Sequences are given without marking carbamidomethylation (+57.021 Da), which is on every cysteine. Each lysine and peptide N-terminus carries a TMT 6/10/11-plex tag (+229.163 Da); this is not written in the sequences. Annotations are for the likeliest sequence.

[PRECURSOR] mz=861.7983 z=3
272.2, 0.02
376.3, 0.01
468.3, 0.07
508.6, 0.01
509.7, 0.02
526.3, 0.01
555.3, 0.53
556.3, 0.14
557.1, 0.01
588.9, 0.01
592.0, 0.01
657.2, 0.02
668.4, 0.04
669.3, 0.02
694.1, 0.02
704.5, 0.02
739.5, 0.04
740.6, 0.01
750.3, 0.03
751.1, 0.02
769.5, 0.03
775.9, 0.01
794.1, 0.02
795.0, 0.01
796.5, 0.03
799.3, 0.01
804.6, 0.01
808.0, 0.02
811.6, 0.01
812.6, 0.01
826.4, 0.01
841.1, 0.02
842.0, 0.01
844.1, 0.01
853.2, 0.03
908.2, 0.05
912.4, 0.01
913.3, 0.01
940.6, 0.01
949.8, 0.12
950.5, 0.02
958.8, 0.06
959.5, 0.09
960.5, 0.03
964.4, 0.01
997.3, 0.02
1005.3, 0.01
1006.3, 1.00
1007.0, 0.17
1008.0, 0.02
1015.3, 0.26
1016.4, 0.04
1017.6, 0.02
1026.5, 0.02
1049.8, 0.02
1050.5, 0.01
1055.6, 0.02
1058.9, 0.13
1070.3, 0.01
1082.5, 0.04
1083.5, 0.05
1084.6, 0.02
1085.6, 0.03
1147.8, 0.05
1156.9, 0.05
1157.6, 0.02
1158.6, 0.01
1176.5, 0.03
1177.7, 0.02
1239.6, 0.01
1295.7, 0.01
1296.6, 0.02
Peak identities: y4 (468.3) | y5 (555.3) | y7 (769.5) | y13(2+) (704.5) | b7 (739.5) | b8 (796.5) | b9 (959.5) | b11 (1176.5) | b14(2+) (750.3) | b17(2+) (908.2) | b19(2+) (1015.3) | b20(2+) (1058.9) | b22(2+) (1156.9) | b19-H2O(2+) (1006.3) | b22-H2O(2+) (1147.8) | b18-H2O(2+) or y18-H2O(2+) (949.8) | y5 iso1 (556.3) | b7 iso1 (740.6) | b9 iso1 (960.5) | b11 iso1 (1177.7)
Potential peptides:
* GPAAAAAGYGCPLLSDLTLSPVPR - firm, 99%
Formula: C112[13C]4H188N29[15N]O34S
Bonds covered: 9 of 23
Protein match: Transcription factor Gibbin (AHDC1, Q5TGY3)
Protein's organism: Homo sapiens
Neutral mass: 2582.373 Da
Stretches of unproven order: G1-A7, G10-C11, P12-L14, S15-L17, T18-L19, P21-V22, P23-R24

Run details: Sample origin: Homo sapiens. Recorded for this sample: fraction: 17. Enzyme: trypsin. The instrument was Orbitrap Fusion Lumos, and the fragmentation method was CID. Fragment tolerance: 0.5 m/z.